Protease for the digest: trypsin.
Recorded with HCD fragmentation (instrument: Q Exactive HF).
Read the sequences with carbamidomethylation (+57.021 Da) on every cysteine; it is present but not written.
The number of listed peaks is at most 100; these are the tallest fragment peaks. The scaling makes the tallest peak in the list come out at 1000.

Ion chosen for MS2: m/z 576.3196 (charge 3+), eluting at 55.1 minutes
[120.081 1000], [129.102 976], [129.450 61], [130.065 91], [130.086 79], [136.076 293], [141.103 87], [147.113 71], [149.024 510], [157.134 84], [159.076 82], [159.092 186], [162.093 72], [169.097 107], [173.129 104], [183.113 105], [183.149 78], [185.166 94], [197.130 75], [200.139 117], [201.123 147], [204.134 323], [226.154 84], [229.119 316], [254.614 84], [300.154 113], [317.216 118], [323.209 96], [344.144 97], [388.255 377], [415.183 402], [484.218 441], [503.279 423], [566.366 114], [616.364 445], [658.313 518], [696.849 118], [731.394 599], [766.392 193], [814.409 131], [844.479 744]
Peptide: AKPAWETVLDIDALGK (very high)
Error: +4.0 ppm
Neutral mass: 1725.937 Da
Order not fixed by the main ion series: A1-K2, P3-V8
Peak assignments: 129.102: y1-H2O | 844.479: y8 | 731.394: y7 | 616.364: y6 | 484.218: PAWE internal | 503.279: y5 | 415.183: DIDA internal | 388.255: y4 | 204.134: y2 | 766.392: b7-H2O | 159.092: imm(W) | 317.216: y3 | 200.139: b2 | 300.154: IDA internal | 183.113: b2-NH3 | 344.144: DID internal | 130.086: y1-NH3 | 147.113: y1